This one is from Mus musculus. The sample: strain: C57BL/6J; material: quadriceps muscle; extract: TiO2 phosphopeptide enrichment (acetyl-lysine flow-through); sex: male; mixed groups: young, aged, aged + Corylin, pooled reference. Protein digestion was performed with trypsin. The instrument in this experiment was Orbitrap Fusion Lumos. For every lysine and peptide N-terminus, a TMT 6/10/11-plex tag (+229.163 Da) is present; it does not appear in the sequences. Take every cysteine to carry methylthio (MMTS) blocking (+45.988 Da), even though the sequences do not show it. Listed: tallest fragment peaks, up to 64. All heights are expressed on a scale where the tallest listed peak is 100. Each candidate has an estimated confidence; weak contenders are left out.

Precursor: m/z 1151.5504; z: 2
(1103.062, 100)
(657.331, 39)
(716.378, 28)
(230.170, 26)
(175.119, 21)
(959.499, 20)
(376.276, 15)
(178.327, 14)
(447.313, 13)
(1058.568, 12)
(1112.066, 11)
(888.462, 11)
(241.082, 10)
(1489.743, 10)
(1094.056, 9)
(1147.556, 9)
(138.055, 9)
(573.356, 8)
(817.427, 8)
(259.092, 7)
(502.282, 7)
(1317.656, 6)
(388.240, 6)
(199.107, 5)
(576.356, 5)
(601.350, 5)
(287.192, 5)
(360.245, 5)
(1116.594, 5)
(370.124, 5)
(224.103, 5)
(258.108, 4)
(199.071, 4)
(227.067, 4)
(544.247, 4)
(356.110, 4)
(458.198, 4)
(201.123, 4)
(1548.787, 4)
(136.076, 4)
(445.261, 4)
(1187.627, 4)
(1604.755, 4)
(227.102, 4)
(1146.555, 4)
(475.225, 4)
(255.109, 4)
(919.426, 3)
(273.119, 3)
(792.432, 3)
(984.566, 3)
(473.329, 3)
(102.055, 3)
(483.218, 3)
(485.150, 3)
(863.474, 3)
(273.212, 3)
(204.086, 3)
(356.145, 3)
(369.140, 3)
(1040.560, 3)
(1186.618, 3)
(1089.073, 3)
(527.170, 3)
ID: GTGGVDTAAVGAVFDIS(ph)NADR
Reliability: 0.99
Chemical formula: C91[13C]4H154N26[15N]O37P; Error: +0.9 ppm; Share of listed intensity explained: 43%; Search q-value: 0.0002; From protein: Creatine kinase M-type (Ckm, P07310); Location: 321-341; Species: Mus musculus; Neutral mass: 2301.086 Da
Annotated peaks: 175.119 = y1 | 230.170 = cleaved tag | 273.119 = y2-NH3 | 287.192 = b1 | 360.245 = a2 | 388.240 = b2 | 445.261 = b3 | 458.198 = y4-NH3 | 475.225 = y4 | 502.282 = b4 | 544.247 = y5-H3PO4 | 573.356 = a5 | 601.350 = b5 | 657.331 = y6-H3PO4 | 716.378 = b6 | 817.427 = b7 | 888.462 = b8 | 919.426 = y8-H3PO4 | 959.499 = b9 | 1040.560 = b10-H2O | 1058.568 = b10 | 1146.555 = y11-H3PO4 | 1186.618 = b12 | 1187.627 = b12 iso1